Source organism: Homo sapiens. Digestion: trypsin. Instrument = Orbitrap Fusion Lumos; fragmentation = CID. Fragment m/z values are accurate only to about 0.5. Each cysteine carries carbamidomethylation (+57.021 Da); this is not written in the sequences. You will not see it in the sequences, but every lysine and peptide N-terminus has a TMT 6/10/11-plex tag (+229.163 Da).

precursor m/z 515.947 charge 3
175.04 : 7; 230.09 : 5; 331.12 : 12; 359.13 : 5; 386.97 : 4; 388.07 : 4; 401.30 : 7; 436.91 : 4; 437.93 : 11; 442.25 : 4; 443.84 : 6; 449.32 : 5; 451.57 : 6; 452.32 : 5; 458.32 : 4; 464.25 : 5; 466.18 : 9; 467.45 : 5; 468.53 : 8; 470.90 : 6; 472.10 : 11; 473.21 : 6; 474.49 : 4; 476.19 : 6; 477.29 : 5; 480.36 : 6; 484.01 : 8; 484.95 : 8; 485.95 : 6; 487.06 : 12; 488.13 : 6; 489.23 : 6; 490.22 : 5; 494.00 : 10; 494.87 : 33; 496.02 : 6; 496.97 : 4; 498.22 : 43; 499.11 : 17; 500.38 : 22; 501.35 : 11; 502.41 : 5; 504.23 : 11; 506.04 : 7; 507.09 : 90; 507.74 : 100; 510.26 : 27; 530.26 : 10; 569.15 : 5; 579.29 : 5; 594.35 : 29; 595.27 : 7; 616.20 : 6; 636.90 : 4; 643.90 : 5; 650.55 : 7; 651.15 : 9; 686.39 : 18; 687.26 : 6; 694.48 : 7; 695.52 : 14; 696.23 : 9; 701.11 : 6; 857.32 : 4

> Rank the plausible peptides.
ERASQEEQIAR
Probability correct: 0.99
Lower-ranked matches: none in contention

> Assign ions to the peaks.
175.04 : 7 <y1>; 230.09 : 5 <?>; 331.12 : 12 <a1>; 359.13 : 5 <?>; 386.97 : 4 <?>; 388.07 : 4 <?>; 401.30 : 7 <b5^2+>; 436.91 : 4 <?>; 437.93 : 11 <?>; 442.25 : 4 <?>; 443.84 : 6 <?>; 449.32 : 5 <?>; 451.57 : 6 <?>; 452.32 : 5 <?>; 458.32 : 4 <?>; 464.25 : 5 <?>; 466.18 : 9 <b6^2+>; 467.45 : 5 <?>; 468.53 : 8 <?>; 470.90 : 6 <?>; 472.10 : 11 <?>; 473.21 : 6 <?>; 474.49 : 4 <?>; 476.19 : 6 <?>; 477.29 : 5 <?>; 480.36 : 6 <?>; 484.01 : 8 <?>; 484.95 : 8 <?>; 485.95 : 6 <?>; 487.06 : 12 <y4>; 488.13 : 6 <?>; 489.23 : 6 <?>; 490.22 : 5 <?>; 494.00 : 10 <?>; 494.87 : 33 <?>; 496.02 : 6 <?>; 496.97 : 4 <?>; 498.22 : 43 <b2-NH3>; 499.11 : 17 <b2-NH3 iso1>; 500.38 : 22 <?>; 501.35 : 11 <?>; 502.41 : 5 <?>; 504.23 : 11 <?>; 506.04 : 7 <?>; 507.09 : 90 <?>; 507.74 : 100 <y9-H2O^2+ or y9-NH3^2+>; 510.26 : 27 <parent-H2O^3+>; 530.26 : 10 <b7^2+>; 569.15 : 5 <?>; 579.29 : 5 <?>; 594.35 : 29 <y10^2+ or b8^2+>; 595.27 : 7 <?>; 616.20 : 6 <y5>; 636.90 : 4 <?>; 643.90 : 5 <?>; 650.55 : 7 <?>; 651.15 : 9 <b9^2+>; 686.39 : 18 <b10^2+>; 687.26 : 6 <?>; 694.48 : 7 <?>; 695.52 : 14 <?>; 696.23 : 9 <?>; 701.11 : 6 <?>; 857.32 : 4 <?>

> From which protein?
Periplakin (PPL, O60437), residues 1328 to 1338.

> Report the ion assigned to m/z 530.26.
m/z 530.26 is labelled b7^2+, which refers to the first 7 residues (ERASQEE), charge 2+.

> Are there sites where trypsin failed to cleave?
The sequence shows 1: after R2.

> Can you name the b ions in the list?
b5, b6, b7, b9 and b10.